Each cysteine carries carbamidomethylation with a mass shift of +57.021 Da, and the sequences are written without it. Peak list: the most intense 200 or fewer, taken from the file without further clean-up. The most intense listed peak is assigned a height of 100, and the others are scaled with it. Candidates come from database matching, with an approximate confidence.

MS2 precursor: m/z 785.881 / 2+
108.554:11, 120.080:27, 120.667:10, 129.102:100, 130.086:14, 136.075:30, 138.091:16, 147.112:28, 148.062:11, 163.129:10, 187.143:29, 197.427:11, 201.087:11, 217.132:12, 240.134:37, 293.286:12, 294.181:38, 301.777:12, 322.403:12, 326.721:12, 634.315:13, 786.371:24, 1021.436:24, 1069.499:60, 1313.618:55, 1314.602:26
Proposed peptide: EKPFGPSGTFNDFK
Reliability: 90%
Backbone bonds with an ion: 4 of 13
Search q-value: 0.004
Observed mass: 1569.747 Da
Ion assignments:
147.112 → y1 +K
294.181 → y2 +F
1069.499 → y10
1313.618 → y12 +PF
129.102 → y1-H2O
130.086 → y1-NH3
240.134 → b2-H2O
120.080 → imm. F

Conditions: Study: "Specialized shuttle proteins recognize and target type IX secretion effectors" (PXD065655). This one is from Flavobacterium johnsoniae. Digestion was done with trypsin. Acquisition was done on Q Exactive Plus. The peak lists were processed by MaxQuant, which moves fragments of known charge to their 1+ m/z.